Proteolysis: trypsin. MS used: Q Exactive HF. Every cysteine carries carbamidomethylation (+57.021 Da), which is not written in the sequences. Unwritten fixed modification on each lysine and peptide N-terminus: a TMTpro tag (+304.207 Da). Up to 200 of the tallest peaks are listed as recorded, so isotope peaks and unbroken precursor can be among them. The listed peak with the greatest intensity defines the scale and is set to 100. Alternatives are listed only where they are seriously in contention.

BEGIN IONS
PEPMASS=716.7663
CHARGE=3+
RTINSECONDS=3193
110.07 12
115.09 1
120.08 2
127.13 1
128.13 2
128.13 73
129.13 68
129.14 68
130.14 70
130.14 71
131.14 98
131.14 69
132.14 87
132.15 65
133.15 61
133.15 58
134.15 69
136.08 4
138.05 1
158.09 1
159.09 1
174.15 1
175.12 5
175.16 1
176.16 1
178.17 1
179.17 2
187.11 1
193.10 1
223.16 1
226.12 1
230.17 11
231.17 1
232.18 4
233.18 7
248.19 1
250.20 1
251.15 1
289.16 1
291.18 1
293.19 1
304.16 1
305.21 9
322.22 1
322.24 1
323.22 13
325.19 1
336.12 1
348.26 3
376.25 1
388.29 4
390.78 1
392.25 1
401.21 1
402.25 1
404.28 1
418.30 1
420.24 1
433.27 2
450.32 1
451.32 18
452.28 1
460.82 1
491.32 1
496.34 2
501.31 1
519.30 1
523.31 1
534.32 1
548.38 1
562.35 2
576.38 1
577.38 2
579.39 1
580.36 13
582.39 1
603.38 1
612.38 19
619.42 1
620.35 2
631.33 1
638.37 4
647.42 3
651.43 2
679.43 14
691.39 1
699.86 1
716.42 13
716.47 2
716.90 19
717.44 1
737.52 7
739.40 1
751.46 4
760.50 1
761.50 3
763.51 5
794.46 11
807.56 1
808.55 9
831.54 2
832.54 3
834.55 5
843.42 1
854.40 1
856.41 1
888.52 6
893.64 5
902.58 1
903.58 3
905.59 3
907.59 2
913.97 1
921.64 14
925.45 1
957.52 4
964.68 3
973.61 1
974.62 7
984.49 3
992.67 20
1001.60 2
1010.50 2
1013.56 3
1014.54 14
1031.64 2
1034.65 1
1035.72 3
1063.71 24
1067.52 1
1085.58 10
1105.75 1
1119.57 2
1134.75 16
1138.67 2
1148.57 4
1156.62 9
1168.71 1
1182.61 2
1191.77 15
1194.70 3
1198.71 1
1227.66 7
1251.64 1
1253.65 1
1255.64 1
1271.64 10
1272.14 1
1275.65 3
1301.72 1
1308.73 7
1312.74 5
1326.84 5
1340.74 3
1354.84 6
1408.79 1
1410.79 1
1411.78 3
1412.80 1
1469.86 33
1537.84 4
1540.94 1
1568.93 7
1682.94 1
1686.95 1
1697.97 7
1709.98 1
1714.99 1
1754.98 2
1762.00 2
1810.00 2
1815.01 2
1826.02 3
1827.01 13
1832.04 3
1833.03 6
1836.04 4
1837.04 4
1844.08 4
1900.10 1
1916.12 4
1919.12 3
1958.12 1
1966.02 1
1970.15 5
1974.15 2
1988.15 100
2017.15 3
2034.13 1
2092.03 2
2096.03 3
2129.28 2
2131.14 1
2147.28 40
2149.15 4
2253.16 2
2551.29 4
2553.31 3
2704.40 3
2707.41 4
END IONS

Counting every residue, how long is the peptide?
12 residues long.

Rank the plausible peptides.
KALAAAGYDVEK
How sure: 99%

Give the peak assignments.
127.13: tag reporter | 128.13: tag reporter | 128.13: tag reporter | 129.13: tag reporter | 129.14: tag reporter | 130.14: tag reporter | 130.14: tag reporter | 131.14: tag reporter | 131.14: tag reporter | 132.14: tag reporter | 132.15: tag reporter | 133.15: tag reporter | 133.15: tag reporter | 134.15: tag reporter | 136.08: imm. Y | 305.21: cleaved tag | 336.12: int. GYD | 451.32: y1 | 562.35: y2-H2O | 580.36: y2 | 679.43: y3 | 737.52: b1 | 794.46: y4 | 808.55: b2 | 893.64: a3 | 921.64: b3 | 957.52: y5 | 964.68: a4 | 992.67: b4 | 1014.54: y6 | 1035.72: a5 | 1063.71: b5 | 1085.58: y7 | 1134.75: b6 | 1156.62: y8 | 1191.77: b7 | 1227.66: y9 | 1326.84: a8 | 1340.74: y10 | 1354.84: b8 | 1411.78: y11 | 1469.86: b9 | 1540.94: a10 | 1568.93: b10 | 1697.97: b11

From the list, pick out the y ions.
y1, y2, y3, y4, y5, y6, y7, y8, y9, y10 and y11.

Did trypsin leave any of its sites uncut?
Missed sites: 1, after K1.

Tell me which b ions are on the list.
b1, b2, b3, b4, b5, b6, b7, b8, b9, b10 and b11.